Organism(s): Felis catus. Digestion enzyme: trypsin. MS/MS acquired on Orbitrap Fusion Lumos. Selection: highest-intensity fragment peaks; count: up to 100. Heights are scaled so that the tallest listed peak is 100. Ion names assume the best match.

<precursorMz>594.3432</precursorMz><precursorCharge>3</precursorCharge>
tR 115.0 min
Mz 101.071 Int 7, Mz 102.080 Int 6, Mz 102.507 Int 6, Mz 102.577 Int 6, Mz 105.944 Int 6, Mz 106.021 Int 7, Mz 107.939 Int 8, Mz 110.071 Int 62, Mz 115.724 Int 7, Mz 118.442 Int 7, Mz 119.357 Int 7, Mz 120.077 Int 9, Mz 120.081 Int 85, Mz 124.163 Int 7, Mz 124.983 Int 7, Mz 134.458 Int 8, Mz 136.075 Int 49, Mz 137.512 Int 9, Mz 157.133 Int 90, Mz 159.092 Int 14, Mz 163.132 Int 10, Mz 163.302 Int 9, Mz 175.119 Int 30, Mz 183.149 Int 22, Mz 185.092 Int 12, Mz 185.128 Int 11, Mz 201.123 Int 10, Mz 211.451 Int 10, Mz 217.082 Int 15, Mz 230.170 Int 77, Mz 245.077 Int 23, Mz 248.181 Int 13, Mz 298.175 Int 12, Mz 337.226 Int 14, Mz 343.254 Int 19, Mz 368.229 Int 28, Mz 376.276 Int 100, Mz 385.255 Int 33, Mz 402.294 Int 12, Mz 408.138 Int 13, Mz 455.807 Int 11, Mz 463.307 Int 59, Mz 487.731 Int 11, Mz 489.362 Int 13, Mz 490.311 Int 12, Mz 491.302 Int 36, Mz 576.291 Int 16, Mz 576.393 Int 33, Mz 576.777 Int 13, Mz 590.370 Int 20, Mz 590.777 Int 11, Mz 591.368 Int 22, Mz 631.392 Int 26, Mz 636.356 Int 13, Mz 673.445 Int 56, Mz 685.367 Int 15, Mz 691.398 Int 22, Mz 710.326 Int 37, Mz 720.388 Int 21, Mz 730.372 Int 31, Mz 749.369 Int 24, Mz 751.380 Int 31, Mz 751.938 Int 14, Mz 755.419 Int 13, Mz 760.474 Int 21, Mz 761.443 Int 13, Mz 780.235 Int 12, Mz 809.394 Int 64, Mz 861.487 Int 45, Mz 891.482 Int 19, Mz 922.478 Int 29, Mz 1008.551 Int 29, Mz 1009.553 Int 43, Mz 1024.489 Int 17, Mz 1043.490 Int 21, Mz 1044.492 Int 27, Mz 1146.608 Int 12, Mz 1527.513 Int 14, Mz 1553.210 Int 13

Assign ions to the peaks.
y(1) (376.276), y(2) (463.307), y(3) (576.393), y(4) (673.445), y(4)++ (337.226), y(5) (760.474), b(6) (710.326), b(7) (809.394), b(8) (922.478), int(SPL) (298.175), imm. H (110.071), imm. W (159.092), tag ion (230.170)

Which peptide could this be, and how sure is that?
- HEVTGWVLVSPLSK(tmt)	99%

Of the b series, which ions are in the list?
b6, b7 and b8.

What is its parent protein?
Insulin like growth factor binding protein 7 (IGFBP7, A0ABI7VZ35), residues 227 to 240.